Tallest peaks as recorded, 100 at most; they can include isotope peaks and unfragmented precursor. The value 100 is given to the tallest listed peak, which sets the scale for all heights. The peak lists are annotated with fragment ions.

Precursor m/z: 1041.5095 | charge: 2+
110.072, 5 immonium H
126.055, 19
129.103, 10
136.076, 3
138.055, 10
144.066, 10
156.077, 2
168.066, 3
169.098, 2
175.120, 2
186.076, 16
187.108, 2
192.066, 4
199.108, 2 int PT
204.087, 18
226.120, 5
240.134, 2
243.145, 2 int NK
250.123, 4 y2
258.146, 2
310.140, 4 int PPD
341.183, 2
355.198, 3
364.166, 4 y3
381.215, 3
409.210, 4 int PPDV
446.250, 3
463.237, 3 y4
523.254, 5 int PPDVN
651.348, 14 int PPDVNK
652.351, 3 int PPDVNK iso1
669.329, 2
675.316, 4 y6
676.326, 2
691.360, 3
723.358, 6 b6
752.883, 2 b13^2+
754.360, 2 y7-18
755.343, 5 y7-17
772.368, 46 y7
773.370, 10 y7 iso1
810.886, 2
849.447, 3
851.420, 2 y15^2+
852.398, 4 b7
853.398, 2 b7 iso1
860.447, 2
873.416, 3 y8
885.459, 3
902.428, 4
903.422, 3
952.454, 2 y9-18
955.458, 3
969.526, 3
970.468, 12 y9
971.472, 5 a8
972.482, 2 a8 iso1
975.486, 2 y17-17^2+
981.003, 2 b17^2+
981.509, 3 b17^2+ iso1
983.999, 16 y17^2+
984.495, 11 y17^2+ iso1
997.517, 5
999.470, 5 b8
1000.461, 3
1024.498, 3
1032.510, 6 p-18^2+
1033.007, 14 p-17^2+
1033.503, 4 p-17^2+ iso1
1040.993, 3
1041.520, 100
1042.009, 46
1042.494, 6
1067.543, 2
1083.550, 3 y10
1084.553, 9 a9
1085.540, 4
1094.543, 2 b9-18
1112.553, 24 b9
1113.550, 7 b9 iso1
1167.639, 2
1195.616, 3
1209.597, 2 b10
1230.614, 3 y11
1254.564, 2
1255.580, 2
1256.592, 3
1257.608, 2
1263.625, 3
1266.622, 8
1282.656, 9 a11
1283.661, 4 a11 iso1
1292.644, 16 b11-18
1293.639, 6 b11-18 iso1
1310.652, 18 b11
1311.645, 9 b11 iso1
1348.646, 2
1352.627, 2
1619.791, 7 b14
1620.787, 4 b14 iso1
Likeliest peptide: DHKRADEFLPTPPDVNKC - very high
Modified residues: none
Calculated mass: 2081.0000 Da
Mass error: +2.1 ppm
Bonds covered: 14 of 17
Protein: Serine/threonine protein phosphatase 2A regulatory subunit (LOC103505385, A0A3Q0INX7)
Residues: 621-638
Protein's organism: Diaphorina citri
Measured neutral mass: 2081.004 Da
Order not fixed by the main ion series: H2-K3, R4-D6

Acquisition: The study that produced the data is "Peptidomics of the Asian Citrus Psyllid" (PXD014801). Source organism: Diaphorina citri. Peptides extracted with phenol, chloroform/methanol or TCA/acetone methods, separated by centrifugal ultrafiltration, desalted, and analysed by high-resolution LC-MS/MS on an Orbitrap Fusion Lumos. No protease step here; the peptides were measured undigested. Data acquired on Orbitrap Fusion Lumos.